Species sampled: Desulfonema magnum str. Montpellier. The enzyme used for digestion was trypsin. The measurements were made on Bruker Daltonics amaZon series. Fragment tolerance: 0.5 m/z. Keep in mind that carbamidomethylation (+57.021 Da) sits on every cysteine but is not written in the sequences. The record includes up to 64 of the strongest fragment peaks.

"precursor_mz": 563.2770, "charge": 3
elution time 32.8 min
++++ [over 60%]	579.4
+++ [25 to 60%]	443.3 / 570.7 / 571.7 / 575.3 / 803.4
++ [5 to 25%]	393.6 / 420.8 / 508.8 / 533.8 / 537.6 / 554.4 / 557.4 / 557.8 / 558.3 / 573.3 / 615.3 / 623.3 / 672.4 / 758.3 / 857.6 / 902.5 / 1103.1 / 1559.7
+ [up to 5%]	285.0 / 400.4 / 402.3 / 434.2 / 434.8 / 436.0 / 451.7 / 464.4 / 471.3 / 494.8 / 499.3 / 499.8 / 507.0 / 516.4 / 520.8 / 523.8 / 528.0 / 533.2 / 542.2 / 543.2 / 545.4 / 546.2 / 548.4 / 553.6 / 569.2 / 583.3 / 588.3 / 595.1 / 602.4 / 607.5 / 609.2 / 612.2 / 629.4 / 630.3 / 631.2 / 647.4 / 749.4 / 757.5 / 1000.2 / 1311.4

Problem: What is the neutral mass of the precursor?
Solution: In daltons, 1686.809, from (m/z − 1.00728) × 3.

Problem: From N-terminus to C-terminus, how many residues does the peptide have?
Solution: 17 residues in total.

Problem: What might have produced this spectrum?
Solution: KGSAAAHYVMGGPTANR
Estimated confidence: 0.99

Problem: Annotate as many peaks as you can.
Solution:
* 558.3 = y5
* 615.3 = y6
* 672.4 = y7
* 803.4 = y8
* 402.3 = y8^2
* 902.5 = y9
* 451.7 = y9^2
* 533.2 = y10^2
* 1559.7 = y16
* 623.3 = b7
* 508.8 = b10^2
* 537.6 = b11^2
* 757.5 = b16^2
* 434.2 = b9-18^2
* 499.8 = b10-18^2